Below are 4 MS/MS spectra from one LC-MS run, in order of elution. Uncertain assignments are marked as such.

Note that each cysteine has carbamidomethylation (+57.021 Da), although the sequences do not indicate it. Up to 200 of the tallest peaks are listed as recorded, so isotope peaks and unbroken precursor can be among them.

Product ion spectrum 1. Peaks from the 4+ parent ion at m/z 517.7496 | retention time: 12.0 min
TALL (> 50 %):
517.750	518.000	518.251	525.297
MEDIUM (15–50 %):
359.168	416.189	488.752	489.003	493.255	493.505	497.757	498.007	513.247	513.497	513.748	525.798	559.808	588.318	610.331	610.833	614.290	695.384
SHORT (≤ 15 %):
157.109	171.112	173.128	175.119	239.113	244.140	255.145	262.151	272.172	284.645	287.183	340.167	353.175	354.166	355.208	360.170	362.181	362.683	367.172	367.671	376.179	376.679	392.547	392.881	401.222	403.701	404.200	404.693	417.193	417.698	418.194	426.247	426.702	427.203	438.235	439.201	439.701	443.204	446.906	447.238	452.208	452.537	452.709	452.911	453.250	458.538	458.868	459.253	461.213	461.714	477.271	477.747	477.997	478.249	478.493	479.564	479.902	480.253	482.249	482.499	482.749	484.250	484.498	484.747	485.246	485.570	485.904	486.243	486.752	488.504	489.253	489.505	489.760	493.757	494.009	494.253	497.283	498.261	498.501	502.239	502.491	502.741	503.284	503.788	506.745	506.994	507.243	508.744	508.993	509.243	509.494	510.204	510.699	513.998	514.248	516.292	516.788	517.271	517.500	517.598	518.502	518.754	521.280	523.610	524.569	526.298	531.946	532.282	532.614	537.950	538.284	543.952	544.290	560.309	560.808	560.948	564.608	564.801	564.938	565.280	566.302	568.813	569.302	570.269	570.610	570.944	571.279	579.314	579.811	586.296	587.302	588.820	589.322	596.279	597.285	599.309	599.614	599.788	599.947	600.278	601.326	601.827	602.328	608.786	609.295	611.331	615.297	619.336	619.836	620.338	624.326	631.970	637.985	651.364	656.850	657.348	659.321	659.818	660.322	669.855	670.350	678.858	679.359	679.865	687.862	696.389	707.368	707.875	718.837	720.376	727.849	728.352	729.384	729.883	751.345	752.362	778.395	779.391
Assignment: RSN(deam)GPT(ph)HTSPTRPTPQPR (highly likely, 90%)
Protein match: Palmdelphin (Palmd, Q9JHU2); Protein positions: 313-330; Observed mass: 2066.969 Da; Order not fixed by the main ion series: R1-S2, P10-T11, P13-T14, P15-Q16
Identified fragments: y1 at 175.12, y2 at 272.17, y4 at 497.28, y6 at 695.38, y7^2 at 426.25, y9^2 at 525.30, y10^2 at 568.81, y11^2 at 619.34, y12^2 at 687.86, y15^3 at 570.61, b2 at 244.14, b3 at 359.17, b4 at 416.19, b5 at 513.25, b9^2 at 510.20, b12^3 at 458.54, b14^3 at 524.57, b16^3 at 599.61, y1-H2O at 157.11, y2-NH3 at 255.15, y4-NH3 at 480.25, y10-H2O^2 at 559.81, y11-H2O^2 at 610.33, y12-H2O^2 at 678.86, y13-H3PO4^2 at 729.38, b6-H3PO4 at 596.28, b7-H3PO4^2 at 367.17, b9-H3PO4^2 at 461.21, a5 at 485.25, prec-H3PO4^4 at 493.26, prec-NH3^4 at 513.50, prec^4 at 517.75, internal HT at 239.11, internal PTR at 355.21, b3 M+1 at 360.17, b7-H3PO4^2 M+1 at 367.67, b4 M+1 at 417.19, b4 M+2 at 418.19, b12^3 M+1 at 458.87, b9-H3PO4^2 M+1 at 461.71, prec-H3PO4^4 M+1 at 493.51, prec-H3PO4^4 M+2 at 493.76, prec-H3PO4^4 M+3 at 494.01, prec-NH3^4 M+1 at 513.75, prec-NH3^4 M+2 at 514.00, prec-NH3^4 M+3 at 514.25, prec^4 M+1 at 518.00, prec^4 M+2 at 518.25, prec^4 M+3 at 518.50, y9^2 M+1 at 525.80, y9^2 M+2 at 526.30, y10-H2O^2 M+1 at 560.31, y10-H2O^2 M+2 at 560.81, y15^3 M+1 at 570.94, y15^3 M+2 at 571.28, b6-H3PO4 M+1 at 597.29, b16^3 M+1 at 599.95, b16^3 M+2 at 600.28, y11-H2O^2 M+1 at 610.83, y11-H2O^2 M+2 at 611.33, y11^2 M+1 at 619.84, y11^2 M+2 at 620.34, y12-H2O^2 M+1 at 679.36, y12-H2O^2 M+2 at 679.87, y6 M+1 at 696.39, y13-H3PO4^2 M+1 at 729.88

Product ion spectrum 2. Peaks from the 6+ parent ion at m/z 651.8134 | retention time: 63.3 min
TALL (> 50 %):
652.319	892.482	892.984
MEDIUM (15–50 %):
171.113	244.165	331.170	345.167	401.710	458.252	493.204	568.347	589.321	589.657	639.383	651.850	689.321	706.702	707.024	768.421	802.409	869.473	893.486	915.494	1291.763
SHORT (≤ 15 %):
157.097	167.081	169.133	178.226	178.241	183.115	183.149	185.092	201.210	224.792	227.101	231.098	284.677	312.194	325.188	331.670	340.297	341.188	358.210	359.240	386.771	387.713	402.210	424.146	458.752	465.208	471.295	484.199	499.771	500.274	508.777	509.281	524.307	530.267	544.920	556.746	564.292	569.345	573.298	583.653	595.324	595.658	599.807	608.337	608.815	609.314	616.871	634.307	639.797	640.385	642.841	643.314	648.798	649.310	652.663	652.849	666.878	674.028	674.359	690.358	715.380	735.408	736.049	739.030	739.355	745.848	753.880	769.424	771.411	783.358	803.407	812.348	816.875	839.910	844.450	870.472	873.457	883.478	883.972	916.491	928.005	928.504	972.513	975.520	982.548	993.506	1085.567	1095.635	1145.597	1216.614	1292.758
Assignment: VFAENLAGLSNPS(ph)PS(ph)S(ph)DPIKACRPIKPPGPPINPK (less likely, 35%); alternatively VFAENLAGLS(ph)NPS(ph)PSS(ph)DPIKACRPIKPPGPPINPK (less likely, 10%); alternatively VFAENLAGLS(ph)NPS(ph)PS(ph)SDPIKACRPIKPPGPPINPK (less likely, 5%)
Observed mass: 3904.837 Da
Identified fragments (top candidate): y2 at 244.17, y3 at 358.21, y4 at 471.30, y5 at 568.35, y5^2 at 284.68, y14^3 at 524.31, b6 at 674.36, b8 at 802.41, b9 at 915.49, y3-NH3 at 341.19, y5 M+1 at 569.35, b8 M+1 at 803.41, b9 M+1 at 916.49

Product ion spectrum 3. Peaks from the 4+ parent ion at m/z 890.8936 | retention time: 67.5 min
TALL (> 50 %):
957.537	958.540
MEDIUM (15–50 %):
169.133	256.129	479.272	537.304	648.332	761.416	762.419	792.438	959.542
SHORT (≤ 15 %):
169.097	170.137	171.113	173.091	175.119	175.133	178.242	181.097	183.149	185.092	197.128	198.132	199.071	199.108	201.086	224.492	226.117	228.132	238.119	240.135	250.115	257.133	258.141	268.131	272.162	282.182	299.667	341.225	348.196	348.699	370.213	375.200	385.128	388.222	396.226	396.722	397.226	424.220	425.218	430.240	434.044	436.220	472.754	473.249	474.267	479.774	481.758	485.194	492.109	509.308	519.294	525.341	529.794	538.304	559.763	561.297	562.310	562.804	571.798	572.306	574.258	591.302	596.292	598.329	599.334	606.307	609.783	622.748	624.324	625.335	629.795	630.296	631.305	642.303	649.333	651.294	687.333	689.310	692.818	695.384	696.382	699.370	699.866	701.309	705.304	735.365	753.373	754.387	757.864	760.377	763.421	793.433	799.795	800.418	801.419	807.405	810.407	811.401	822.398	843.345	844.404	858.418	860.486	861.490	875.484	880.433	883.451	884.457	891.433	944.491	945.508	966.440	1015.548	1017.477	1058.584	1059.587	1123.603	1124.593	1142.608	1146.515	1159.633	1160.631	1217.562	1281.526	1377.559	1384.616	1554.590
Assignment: KGTTPSDLT(ph)PDDS(ph)PLQSFPASPTST(ph)PPPAPASR (highly likely, 85%); alternatively KGTTPSDLT(ph)PDDS(ph)PLQSFPASPTS(ph)TPPPAPASR (less likely, 5%)
Protein match: Junctophilin-3 (Jph3, Q9ET77); Protein positions: 463-495; Observed mass: 3559.545 Da; Order not fixed by the main ion series: K1-T4, P5-D7, T9-L15, Q16-S21, P22-T25, P28-A29, P30-S32
Identified fragments (top candidate): y1 at 175.12, y4 at 430.24, y6 at 598.33, y6^2 at 299.67, y7 at 695.38, y7^2 at 348.20, y8 at 792.44, y8^2 at 396.72, y12^2 at 629.80, b4 at 388.22, b7 at 687.33, b8 at 800.42, b15^2 at 843.35, y9-H3PO4 at 875.48, y10-H3PO4^2 at 481.76, y13-H3PO4^2 at 624.32, b2-NH3 at 169.10, b4-H2O at 370.21, b9-H3PO4 at 883.45, b13-H3PO4 at 1377.56, b14-H2O at 1554.59, internal PAS-H2O at 238.12, internal APA at 240.14, internal PAS at 256.13, internal PAPAS at 424.22, internal PAS M+1 at 257.13, y7^2 M+1 at 348.70, y8^2 M+1 at 397.23, y6 M+1 at 599.33, y12^2 M+1 at 630.30, y7 M+1 at 696.38, b8 M+1 at 801.42, b9-H3PO4 M+1 at 884.46

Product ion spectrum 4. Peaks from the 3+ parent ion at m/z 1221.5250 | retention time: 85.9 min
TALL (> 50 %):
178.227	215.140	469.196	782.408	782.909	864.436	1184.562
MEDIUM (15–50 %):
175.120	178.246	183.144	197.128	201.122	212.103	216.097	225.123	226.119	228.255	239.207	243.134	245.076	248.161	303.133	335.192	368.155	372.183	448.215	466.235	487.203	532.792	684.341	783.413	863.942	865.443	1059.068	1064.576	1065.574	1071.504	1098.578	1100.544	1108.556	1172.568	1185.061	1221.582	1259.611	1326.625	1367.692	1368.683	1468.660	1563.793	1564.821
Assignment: EIEDLS(ph)QSQS(ph)PESETDYPVSTDTRDLLMSTK selected as M+1 (less likely, 25%); alternatively EIEDLSQS(ph)QS(ph)PESETDYPVSTDTRDLLMSTK selected as M+1 (less likely, 20%); alternatively EIEDLSQSQS(ph)PES(ph)ETDYPVSTDTRDLLMSTK selected as M+1 (less likely, 15%); alternatively EIEDLSQSQS(ph)PESET(ph)DYPVSTDTRDLLMSTK selected as M+1 (less likely, 5%)
Observed mass: 3661.553 Da (M+1 peak)
Identified fragments (top candidate): y2 at 248.16, y3 at 335.19, y4 at 466.24, y9 at 1064.58, y9^2 at 532.79, y12 at 1367.69, y12^2 at 684.34, y14 at 1563.79, y14^2 at 782.41, y15^2 at 863.94, b2 at 243.13, b3 at 372.18, b4 at 487.20, y4-H2O at 448.22, y19-NH3^2 at 1071.50, y21-NH3^2 at 1184.56, b2-H2O at 225.12, b4-H2O at 469.20, a2 at 215.14, internal PV at 197.13, internal QS at 216.10, internal ED at 245.08, y14^2 M+1 at 782.91, y14^2 M+2 at 783.41, y15^2 M+1 at 864.44, y9 M+1 at 1065.57, y21-NH3^2 M+1 at 1185.06, y12 M+1 at 1368.68

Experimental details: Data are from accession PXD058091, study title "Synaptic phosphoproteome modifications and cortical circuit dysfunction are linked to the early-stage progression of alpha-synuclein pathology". The sample comes from Mus musculus. Sample conditions: strain: C57; material: sensorimotor cortex homogenate; treatment: monomeric alpha-synuclein (control); time: 3 months post-injection; extract: phosphopeptide enrichment (PolyMAC). enzyme=trypsin. Which instrument and fragmentation? Orbitrap Fusion Lumos and HCD.